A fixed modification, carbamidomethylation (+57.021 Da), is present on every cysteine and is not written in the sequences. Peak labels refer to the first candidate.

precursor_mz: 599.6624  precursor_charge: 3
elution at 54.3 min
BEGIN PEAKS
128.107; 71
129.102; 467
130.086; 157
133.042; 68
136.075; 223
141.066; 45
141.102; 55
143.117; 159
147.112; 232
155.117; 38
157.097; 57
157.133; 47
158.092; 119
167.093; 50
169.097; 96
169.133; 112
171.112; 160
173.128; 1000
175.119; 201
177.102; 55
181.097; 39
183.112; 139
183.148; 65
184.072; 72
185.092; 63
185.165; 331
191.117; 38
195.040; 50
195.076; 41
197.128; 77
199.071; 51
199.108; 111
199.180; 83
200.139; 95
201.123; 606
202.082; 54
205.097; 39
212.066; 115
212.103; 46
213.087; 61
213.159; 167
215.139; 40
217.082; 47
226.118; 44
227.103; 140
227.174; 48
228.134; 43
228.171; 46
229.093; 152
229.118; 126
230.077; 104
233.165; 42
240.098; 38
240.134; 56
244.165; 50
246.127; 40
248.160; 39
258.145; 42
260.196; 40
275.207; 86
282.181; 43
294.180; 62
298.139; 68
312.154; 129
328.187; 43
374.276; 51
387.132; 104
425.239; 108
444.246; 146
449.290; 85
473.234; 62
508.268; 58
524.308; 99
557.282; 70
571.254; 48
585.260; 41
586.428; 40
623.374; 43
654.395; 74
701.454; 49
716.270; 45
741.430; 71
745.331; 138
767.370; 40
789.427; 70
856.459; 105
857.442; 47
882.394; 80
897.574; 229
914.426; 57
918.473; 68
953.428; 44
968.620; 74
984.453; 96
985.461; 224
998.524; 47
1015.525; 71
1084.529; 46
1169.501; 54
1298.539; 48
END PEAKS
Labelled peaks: y1-H2O 129.102 | y1-NH3 130.086 | C(cam) immonium 133.042 | y1 147.112 | b2-NH3 212.066 | b2 229.093 | y2 275.207 | y3 374.276 | y8(2+) 449.290 | y5 586.428 | y6 701.454 | b6 716.270 | y8 897.574 | y9 968.620
Proposed sequence: NNTPECLAPVDLVVKK
Posterior probability: 90%
Modified residues: only the fixed ones
Elemental formula: C78H133N21O25S
Mass error: +8.4 ppm
Bonds covered: 9 of 15
Organism: Homo sapiens
Observed mass: 1795.965 Da
Stretches of unproven order: T3-C6, P9-V10, L12-V13
Probable co-eluting peptide: SLVTVETDAHGSFCFK, charge 3, m/z 599.96; its peaks: b2 201.123 | y2 294.180 | y6 745.331 | y7 882.394 | y8 953.428 | y10 1169.501 | y11 1298.539

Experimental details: Organism of origin: Homo sapiens. Recorded for this sample: strain: UM-UC-3; material: cultured cells; genotype: HDAC5 overexpression (lentiviral); health: urothelial carcinoma; medium: DMEM GlutaMAX with 10% fetal calf serum. The sample was digested using trypsin. Spectra were acquired by HCD fragmentation; the instrument was Q Exactive.